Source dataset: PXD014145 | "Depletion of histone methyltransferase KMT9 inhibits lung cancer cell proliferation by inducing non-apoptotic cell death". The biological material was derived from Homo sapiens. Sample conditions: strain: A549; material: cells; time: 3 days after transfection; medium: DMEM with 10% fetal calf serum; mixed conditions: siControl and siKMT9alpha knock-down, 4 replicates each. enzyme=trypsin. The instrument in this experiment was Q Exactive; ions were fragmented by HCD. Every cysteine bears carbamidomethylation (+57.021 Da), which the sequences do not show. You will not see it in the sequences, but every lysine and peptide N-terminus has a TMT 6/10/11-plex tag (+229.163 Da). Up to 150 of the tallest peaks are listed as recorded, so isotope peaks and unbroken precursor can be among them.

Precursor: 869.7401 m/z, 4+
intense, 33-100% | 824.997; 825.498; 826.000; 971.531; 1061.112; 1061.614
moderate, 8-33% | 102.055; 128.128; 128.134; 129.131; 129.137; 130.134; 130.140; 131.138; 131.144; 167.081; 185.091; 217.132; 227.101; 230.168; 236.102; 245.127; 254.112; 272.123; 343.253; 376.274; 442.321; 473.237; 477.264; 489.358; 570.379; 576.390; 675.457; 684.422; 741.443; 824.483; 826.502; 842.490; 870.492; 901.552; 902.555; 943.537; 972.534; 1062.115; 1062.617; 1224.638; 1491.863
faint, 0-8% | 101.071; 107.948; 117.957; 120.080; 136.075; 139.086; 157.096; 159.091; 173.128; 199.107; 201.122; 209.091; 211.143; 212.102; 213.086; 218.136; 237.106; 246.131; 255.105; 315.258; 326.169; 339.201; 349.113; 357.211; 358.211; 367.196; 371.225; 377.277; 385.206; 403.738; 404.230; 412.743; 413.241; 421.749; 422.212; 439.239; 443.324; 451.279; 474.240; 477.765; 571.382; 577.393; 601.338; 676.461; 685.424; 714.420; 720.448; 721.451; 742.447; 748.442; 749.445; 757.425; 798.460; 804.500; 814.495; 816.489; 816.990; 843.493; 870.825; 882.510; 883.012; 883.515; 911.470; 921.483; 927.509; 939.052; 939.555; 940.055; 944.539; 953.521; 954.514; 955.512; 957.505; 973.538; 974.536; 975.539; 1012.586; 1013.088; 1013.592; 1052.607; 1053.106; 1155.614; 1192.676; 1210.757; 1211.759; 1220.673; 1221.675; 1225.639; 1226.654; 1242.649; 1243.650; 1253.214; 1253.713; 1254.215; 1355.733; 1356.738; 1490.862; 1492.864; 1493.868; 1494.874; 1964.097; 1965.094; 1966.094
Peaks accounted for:
mz,ion
376.274,y(1) +K
489.358,y(2) +I
576.390,y(3) +S
675.457,y(4) +V
804.500,y(5) +E
901.552,y(6) +P
451.279,y(6)++
1210.757,y(9) +PLV
824.997,y(13)++
882.510,y(14)++ +D
939.052,y(15)++ +L
1012.586,y(16)++ +F
1061.112,y(17)++ +P
1253.214,y(21)++
343.253,b(1) +L
442.321,b(2) +V
570.379,b(3) +Q
684.422,b(4) +N
741.443,b(5) +G
842.490,b(6) +T
971.531,b(7) +E
1155.614,b(9) +PS
1242.649,b(10) +S
1355.733,b(11) +L
816.489,y(13)-NH3++
1052.607,y(17)-NH3++
824.483,b(6)-H2O
953.521,b(7)-H2O
1224.638,b(10)-H2O
315.258,a(1)
814.495,a(6)
943.537,a(7)
157.096,int(PS-CO)
167.081,int(PS-H2O)
173.128,int(SL-CO)
185.091,int(PS)
199.107,int(EP-CO)
201.122,int(SL)
209.091,int(EP-H2O)
211.143,int(LP)
212.102,int(PN)
213.086,int(DP)
217.132,int(PF-CO)
227.101,int(EP)
245.127,int(PF)
254.112,int(PSS-H2O)
272.123,int(PSS)
326.169,int(LDP)
358.211,int(LPF)
385.206,int(PSSL)
439.239,int(PNAR)
473.237,int(PFLD)
101.071,imm(Q)
102.055,imm(E)
120.080,imm(F)
230.168,cleaved tag
128.128,reporter ion
128.134,reporter ion
129.131,reporter ion
129.137,reporter ion
130.134,reporter ion
130.140,reporter ion
131.138,reporter ion
131.144,reporter ion
218.136,int(PF-CO) iso1
246.131,int(PF) iso1
377.277,y(1) iso1
443.324,b(2) iso1
474.240,int(PFLD) iso1
571.382,b(3) iso1
577.393,y(3) iso1
676.461,y(4) iso1
685.424,b(4) iso1
742.447,b(5) iso1
816.990,y(13)-NH3++ iso1
825.498,y(13)++ iso1
826.000,y(13)++ iso2
826.502,y(13)++ iso3
843.493,b(6) iso1
883.012,y(14)++ iso1
883.515,y(14)++ iso2
902.555,y(6) iso1
939.555,y(15)++ iso1
940.055,y(15)++ iso2
944.539,a(7) iso1
972.534,b(7) iso1
973.538,b(7) iso2
974.536,b(7) iso3
1013.088,y(16)++ iso1
1013.592,y(16)++ iso2
1053.106,y(17)-NH3++ iso1
1061.614,y(17)++ iso1
1062.115,y(17)++ iso2
1062.617,y(17)++ iso3
1211.759,y(9) iso1
1225.639,b(10)-H2O iso1
1243.650,b(10) iso1
1253.713,y(21)++ iso1
1254.215,y(21)++ iso2
1356.738,b(11) iso1
Candidate: LVQNGTEPSSLPFLDPNARPLVPEVSIK (90%)
Modifications: only the fixed ones | Chemical formula: C152[13C]8H261N37[15N]2O46 | Share of listed intensity explained: 84% | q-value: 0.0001 | From protein: Multifunctional protein CAD (CAD, P27708) | Location: 138-165 | Protein's organism: Homo sapiens | Measured neutral mass: 3474.931 Da | Residues whose order the peaks leave open: P8-S9, P16-R19, P20-V22